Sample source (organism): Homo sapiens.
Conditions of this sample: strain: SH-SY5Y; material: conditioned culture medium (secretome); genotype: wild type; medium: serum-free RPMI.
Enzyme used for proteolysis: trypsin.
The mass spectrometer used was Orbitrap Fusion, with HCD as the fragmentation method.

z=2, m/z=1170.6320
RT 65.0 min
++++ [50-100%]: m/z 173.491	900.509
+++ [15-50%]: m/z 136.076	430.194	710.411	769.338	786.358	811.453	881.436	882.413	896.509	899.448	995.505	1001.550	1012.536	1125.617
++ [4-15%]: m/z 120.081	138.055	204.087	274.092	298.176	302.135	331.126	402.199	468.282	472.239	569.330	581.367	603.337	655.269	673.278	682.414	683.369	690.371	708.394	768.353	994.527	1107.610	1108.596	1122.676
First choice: SENVQDLLLLDVTPLSLGIETA (0.99)
PTMs: none | Formula: C103H174N24O37 | Theoretical neutral mass: 2339.2472 Da | Share of listed intensity explained: 62% | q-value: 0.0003 | Measured neutral mass: 2339.249 Da | Order not fixed by the main ion series: S1-N3, Q5-D6, D11-V12, P14-L15, L17-A22
Peak identities: 298.176 [VTP internal]; 302.135 [y3-H2O]; 331.126 [b3]; 402.199 [a4]; 430.194 [b4]; 468.282 [PLSLG internal]; 472.239 [y5-H2O]; 581.367 [PLSLGI internal]; 603.337 [y6]; 655.269 [b6-H2O]; 673.278 [b6]; 690.371 [y7]; 768.353 [b7-H2O]; 769.338 [b7-NH3]; 786.358 [b7]; 881.436 [b8-H2O]; 882.413 [b8-NH3]; 899.448 [b8]; 900.509 [y9]; 994.527 [b9-H2O]; 995.505 [b9-NH3]; 1001.550 [y10]; 1012.536 [b9]; 1107.610 [b10-H2O]; 1108.596 [b10-NH3]; 1125.617 [b10]